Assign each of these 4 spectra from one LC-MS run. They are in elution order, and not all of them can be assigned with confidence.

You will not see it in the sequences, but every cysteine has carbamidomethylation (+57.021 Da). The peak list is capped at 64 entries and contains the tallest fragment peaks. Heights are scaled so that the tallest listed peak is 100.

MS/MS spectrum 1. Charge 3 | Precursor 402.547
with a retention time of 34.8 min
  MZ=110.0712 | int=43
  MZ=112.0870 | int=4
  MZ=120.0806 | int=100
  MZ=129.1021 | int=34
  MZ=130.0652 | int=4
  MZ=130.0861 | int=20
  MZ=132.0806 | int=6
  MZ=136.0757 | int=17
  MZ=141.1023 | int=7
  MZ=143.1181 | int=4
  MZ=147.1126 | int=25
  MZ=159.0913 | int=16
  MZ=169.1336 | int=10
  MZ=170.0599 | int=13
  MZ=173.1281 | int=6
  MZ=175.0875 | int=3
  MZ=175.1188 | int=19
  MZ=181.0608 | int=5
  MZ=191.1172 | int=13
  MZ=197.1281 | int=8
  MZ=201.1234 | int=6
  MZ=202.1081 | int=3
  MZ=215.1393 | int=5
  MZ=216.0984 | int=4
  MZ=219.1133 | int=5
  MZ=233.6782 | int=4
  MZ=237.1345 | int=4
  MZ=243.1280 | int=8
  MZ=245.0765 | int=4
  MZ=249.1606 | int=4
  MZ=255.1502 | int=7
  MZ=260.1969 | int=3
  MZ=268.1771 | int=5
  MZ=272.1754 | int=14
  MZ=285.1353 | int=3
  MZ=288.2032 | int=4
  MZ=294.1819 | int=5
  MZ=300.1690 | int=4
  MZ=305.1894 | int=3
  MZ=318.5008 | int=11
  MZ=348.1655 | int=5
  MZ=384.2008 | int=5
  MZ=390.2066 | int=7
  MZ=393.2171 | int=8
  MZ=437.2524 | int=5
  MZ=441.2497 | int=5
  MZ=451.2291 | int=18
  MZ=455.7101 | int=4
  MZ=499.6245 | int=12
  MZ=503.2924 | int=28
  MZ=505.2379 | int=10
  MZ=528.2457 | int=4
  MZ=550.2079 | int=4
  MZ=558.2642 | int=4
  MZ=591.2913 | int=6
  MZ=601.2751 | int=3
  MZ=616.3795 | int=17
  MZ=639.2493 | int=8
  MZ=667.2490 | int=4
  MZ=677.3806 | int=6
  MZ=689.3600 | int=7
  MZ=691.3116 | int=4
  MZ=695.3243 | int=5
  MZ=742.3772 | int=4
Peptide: not identified
Precursor neutral mass: 1204.619 Da

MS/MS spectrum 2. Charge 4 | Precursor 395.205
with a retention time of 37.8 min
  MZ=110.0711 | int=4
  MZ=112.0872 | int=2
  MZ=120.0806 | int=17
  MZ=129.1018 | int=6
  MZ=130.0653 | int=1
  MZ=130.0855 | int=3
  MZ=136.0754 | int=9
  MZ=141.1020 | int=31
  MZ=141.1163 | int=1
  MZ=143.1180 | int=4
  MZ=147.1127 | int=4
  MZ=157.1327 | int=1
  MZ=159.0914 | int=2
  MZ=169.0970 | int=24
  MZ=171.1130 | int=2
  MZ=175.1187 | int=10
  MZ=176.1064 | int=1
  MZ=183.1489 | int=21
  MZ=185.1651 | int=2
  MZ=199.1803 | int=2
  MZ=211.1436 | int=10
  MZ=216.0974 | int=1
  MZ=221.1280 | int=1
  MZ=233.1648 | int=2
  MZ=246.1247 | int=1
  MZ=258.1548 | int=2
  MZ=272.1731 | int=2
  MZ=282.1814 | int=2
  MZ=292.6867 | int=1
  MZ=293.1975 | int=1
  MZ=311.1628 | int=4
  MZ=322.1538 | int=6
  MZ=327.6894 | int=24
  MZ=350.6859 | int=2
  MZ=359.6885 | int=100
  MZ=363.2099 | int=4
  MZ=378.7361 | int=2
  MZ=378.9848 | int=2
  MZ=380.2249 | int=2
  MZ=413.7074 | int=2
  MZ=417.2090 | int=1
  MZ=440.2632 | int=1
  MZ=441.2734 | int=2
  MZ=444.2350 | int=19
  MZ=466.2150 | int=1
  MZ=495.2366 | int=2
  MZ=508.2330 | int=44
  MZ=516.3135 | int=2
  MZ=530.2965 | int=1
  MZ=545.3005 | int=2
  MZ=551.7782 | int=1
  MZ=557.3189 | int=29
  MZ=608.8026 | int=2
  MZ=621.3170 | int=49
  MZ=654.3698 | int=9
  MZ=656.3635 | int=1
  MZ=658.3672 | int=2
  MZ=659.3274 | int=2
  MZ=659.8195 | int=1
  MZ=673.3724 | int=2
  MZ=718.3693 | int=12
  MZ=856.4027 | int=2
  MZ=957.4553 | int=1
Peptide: none found
Precursor neutral mass: 1576.791 Da

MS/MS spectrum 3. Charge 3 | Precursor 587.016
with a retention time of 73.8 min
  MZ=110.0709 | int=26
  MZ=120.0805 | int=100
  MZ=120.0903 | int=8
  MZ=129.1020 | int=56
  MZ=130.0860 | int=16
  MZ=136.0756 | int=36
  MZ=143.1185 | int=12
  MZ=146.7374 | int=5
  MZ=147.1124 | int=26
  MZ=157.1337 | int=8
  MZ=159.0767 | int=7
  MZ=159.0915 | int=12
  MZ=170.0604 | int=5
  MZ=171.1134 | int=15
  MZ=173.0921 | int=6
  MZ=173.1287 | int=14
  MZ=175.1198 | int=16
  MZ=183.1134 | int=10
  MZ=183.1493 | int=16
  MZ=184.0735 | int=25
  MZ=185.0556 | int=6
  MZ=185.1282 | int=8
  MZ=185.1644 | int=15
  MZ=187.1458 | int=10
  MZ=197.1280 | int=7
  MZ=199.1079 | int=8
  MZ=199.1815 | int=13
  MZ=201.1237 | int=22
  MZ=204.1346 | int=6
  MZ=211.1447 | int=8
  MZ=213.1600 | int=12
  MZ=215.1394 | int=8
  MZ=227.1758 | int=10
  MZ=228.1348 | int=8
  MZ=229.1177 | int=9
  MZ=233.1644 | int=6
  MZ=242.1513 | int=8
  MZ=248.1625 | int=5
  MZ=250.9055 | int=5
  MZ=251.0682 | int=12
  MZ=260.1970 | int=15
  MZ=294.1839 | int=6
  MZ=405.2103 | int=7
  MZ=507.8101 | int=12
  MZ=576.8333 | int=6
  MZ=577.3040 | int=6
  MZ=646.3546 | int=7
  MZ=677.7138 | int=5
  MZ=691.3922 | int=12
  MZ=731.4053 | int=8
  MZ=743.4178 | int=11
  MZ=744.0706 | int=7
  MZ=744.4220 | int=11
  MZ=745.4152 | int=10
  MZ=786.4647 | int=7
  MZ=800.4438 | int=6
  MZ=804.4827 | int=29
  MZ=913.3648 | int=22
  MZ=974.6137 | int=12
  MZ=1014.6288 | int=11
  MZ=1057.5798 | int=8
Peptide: GALQYLVPILTQTLTK (0.90)
Cleavages seen: 7 of 15 | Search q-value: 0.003 | Precursor neutral mass: 1758.026 Da
Matched peaks:
  MZ=110.0709 | int=26 | ann=unknown
  MZ=120.0805 | int=100 | ann=unknown
  MZ=120.0903 | int=8 | ann=unknown
  MZ=129.1020 | int=56 | ann=y1-H2O
  MZ=130.0860 | int=16 | ann=y1-NH3
  MZ=136.0756 | int=36 | ann=imm. Y
  MZ=143.1185 | int=12 | ann=unknown
  MZ=146.7374 | int=5 | ann=unknown
  MZ=147.1124 | int=26 | ann=y1
  MZ=157.1337 | int=8 | ann=unknown
  MZ=159.0767 | int=7 | ann=unknown
  MZ=159.0915 | int=12 | ann=unknown
  MZ=170.0604 | int=5 | ann=unknown
  MZ=171.1134 | int=15 | ann=unknown
  MZ=173.0921 | int=6 | ann=unknown
  MZ=173.1287 | int=14 | ann=unknown
  MZ=175.1198 | int=16 | ann=unknown
  MZ=183.1134 | int=10 | ann=unknown
  MZ=183.1493 | int=16 | ann=unknown
  MZ=184.0735 | int=25 | ann=unknown
  MZ=185.0556 | int=6 | ann=unknown
  MZ=185.1282 | int=8 | ann=unknown
  MZ=185.1644 | int=15 | ann=unknown
  MZ=187.1458 | int=10 | ann=unknown
  MZ=197.1280 | int=7 | ann=unknown
  MZ=199.1079 | int=8 | ann=unknown
  MZ=199.1815 | int=13 | ann=unknown
  MZ=201.1237 | int=22 | ann=unknown
  MZ=204.1346 | int=6 | ann=unknown
  MZ=211.1447 | int=8 | ann=unknown
  MZ=213.1600 | int=12 | ann=unknown
  MZ=215.1394 | int=8 | ann=unknown
  MZ=227.1758 | int=10 | ann=unknown
  MZ=228.1348 | int=8 | ann=unknown
  MZ=229.1177 | int=9 | ann=unknown
  MZ=233.1644 | int=6 | ann=unknown
  MZ=242.1513 | int=8 | ann=b3
  MZ=248.1625 | int=5 | ann=y2
  MZ=250.9055 | int=5 | ann=unknown
  MZ=251.0682 | int=12 | ann=unknown
  MZ=260.1970 | int=15 | ann=unknown
  MZ=294.1839 | int=6 | ann=unknown
  MZ=405.2103 | int=7 | ann=int(LQY)
  MZ=507.8101 | int=12 | ann=y9 2+
  MZ=576.8333 | int=6 | ann=unknown
  MZ=577.3040 | int=6 | ann=unknown
  MZ=646.3546 | int=7 | ann=b6
  MZ=677.7138 | int=5 | ann=unknown
  MZ=691.3922 | int=12 | ann=y6
  MZ=731.4053 | int=8 | ann=unknown
  MZ=743.4178 | int=11 | ann=unknown
  MZ=744.0706 | int=7 | ann=unknown
  MZ=744.4220 | int=11 | ann=unknown
  MZ=745.4152 | int=10 | ann=b7
  MZ=786.4647 | int=7 | ann=y7-H2O
  MZ=800.4438 | int=6 | ann=unknown
  MZ=804.4827 | int=29 | ann=y7
  MZ=913.3648 | int=22 | ann=unknown
  MZ=974.6137 | int=12 | ann=unknown
  MZ=1014.6288 | int=11 | ann=y9
  MZ=1057.5798 | int=8 | ann=unknown

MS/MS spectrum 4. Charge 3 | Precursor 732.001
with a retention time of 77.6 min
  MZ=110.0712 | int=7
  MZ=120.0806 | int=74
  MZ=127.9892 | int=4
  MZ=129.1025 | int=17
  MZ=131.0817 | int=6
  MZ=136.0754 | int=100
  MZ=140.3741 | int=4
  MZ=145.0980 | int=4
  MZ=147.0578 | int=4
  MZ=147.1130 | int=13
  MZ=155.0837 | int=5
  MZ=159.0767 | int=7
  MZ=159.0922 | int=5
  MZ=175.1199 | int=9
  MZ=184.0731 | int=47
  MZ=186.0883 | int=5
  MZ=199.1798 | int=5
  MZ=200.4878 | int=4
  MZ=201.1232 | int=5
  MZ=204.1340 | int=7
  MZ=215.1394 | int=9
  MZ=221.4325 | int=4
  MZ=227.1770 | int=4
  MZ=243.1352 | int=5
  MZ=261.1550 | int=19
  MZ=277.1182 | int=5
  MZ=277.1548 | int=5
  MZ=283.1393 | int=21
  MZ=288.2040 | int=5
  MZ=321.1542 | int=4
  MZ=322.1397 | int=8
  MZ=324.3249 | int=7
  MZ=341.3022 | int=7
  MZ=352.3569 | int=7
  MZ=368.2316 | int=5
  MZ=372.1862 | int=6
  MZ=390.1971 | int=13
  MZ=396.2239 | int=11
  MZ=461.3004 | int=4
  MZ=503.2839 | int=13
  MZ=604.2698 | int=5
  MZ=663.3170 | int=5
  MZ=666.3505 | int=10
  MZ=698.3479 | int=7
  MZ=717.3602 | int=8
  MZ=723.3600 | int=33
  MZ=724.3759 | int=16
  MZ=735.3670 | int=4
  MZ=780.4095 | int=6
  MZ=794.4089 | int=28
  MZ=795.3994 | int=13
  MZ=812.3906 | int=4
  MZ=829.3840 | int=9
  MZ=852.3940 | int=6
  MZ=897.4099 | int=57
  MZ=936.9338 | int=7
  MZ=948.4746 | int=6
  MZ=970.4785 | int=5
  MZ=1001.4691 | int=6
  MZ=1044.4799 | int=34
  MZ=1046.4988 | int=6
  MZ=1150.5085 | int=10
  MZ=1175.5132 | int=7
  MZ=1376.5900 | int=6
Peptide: unassigned
Precursor neutral mass: 2192.981 Da

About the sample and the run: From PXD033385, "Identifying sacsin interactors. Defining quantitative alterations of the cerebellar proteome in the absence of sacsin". Species listed for the study: Homo sapiens and Mus musculus. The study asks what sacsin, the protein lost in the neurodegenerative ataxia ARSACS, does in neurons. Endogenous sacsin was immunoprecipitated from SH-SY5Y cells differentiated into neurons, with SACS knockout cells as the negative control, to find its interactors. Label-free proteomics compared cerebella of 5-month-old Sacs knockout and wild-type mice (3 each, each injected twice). The sample: strain: C57BL/6; material: cerebellum; genotype: wild type; extract: whole tissue lysate (8 M urea); method: Orbitrap Exploris 480. Proteolysis was carried out with trypsin. The peptide ions were fragmented by HCD.